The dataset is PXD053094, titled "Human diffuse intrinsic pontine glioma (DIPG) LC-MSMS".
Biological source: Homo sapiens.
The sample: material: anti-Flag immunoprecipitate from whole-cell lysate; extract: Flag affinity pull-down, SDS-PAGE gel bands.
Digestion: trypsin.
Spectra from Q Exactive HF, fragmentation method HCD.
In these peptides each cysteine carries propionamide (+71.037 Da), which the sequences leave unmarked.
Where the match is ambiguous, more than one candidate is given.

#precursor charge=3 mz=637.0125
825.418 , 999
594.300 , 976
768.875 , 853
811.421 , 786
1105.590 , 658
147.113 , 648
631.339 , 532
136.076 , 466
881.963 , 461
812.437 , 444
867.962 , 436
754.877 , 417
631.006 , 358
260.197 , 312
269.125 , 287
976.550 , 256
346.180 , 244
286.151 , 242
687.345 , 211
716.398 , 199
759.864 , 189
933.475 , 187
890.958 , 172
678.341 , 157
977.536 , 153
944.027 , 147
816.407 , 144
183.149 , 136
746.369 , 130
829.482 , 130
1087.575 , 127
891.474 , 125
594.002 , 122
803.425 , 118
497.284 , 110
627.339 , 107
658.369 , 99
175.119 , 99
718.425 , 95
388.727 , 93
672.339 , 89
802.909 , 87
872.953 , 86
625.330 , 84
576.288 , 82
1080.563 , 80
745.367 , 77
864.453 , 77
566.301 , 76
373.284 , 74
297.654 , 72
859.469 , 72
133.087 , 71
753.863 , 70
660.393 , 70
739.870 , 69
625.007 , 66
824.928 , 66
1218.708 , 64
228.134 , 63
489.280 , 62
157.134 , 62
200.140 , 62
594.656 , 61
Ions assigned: no ion series assigned
Ranking: unidentified